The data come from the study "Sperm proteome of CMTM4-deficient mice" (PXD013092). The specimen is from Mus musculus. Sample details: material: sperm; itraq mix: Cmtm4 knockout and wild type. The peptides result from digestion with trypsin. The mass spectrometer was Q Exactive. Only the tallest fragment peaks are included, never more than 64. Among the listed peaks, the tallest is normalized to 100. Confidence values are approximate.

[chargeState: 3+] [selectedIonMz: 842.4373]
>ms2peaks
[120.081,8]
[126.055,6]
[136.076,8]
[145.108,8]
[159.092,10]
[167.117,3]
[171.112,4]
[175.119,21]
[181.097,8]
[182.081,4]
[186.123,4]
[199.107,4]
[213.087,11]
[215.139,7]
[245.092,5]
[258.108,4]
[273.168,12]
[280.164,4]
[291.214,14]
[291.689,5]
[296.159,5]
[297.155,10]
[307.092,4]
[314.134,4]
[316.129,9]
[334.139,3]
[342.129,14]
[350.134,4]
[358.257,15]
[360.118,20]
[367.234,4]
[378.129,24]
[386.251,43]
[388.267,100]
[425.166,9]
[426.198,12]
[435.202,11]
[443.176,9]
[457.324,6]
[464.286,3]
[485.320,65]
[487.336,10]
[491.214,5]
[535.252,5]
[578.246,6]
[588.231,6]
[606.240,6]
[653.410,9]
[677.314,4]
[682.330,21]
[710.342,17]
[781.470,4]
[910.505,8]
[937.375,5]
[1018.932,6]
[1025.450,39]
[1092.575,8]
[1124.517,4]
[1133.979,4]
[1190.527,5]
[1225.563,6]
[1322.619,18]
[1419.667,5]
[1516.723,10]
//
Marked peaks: 175.12 = y1, 682.33 = y5, 1025.45 = y8, 1124.52 = y9, 1225.56 = y10, 1322.62 = y11, 1419.67 = y12, 710.34 = y12(2+), 1516.72 = y13, 273.17 = b2, 386.25 = b3, 485.32 = b4, 653.41 = b6, 781.47 = b7, 910.51 = b8, 358.26 = a3, 457.32 = a4, 171.11 = internal PT-28, 181.10 = internal PT-18, 199.11 = internal PT, 258.11 = internal QE, 296.16 = internal PPT, 297.16 = internal PAQ, 426.20 = internal PAQE, 136.08 = Imm-Y, 159.09 = Imm-W, 145.11 = tag ion
Rank 1: (+144.10)-GAIVPAQEVPPPTVPMDYSWAR, 99%
Modified residues: an iTRAQ 4-plex tag on the N-terminus
Calculated mass: 2524.2906 Da
Precursor mass error: -0.2 ppm
Share of listed intensity explained: 51%
Bonds covered: 14 of 21
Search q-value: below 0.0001
Organism: Mus musculus
Neutral mass: 2524.290 Da
Order taken from the database: G1-A2, P5-A6, P15-D17, Y18-A21